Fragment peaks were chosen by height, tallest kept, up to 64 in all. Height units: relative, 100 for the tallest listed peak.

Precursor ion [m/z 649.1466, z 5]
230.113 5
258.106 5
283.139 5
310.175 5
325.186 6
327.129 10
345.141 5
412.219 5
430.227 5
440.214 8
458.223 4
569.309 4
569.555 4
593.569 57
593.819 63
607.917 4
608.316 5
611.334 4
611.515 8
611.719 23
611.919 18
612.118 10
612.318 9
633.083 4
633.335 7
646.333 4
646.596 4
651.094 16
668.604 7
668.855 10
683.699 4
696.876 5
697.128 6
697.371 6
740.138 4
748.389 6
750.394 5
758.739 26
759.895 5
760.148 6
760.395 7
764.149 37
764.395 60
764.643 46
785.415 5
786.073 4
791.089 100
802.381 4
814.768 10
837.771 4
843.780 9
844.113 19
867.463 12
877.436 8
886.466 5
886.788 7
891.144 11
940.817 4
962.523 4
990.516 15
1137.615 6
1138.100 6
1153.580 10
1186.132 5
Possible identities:
1. GAESILAASAPPQHQERPGAVAIGSVRGQTTGK (high)
Molecular formula: C137H229N45O46; Calculated mass: 3240.6963 Da; Mass error: +0.1 ppm; Bond coverage: 11 of 32; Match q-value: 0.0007; Residues whose order the peaks leave open: G1-E3, P12-Q13, H14-I23, G24-K33
Peak labels:
- 230.113: a3
- 258.106: b3
- 325.186: internal PGAV
- 327.129: b4-H2O
- 345.141: b4
- 430.227: a5
- 440.214: b5-H2O
- 458.223: b5
- 683.699: y20+++
- 758.739: y22+++
- 791.089: y23+++
- 814.768: y24+++
- 843.780: y25+++
- 844.113: y25+++ iso1
- 867.463: y26+++
- 891.144: y27+++
- 990.516: y10
- 1137.615: y22++
- 1186.132: y23++

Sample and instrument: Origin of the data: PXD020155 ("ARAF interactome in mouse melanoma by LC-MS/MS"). Taxon: Mus musculus. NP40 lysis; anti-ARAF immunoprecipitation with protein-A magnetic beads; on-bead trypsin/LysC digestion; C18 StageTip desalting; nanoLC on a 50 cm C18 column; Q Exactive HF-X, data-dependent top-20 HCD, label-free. Experimental condition: strain: NRAS-mutated mouse melanoma cells; material: cultured melanoma cells; medium: HAM F-12 with 10% fetal bovine serum; extract: anti-ARAF immunoprecipitation, on-bead tryptic digest. The protease here was trypsin. Spectra were recorded on Q Exactive HF-X using HCD fragmentation.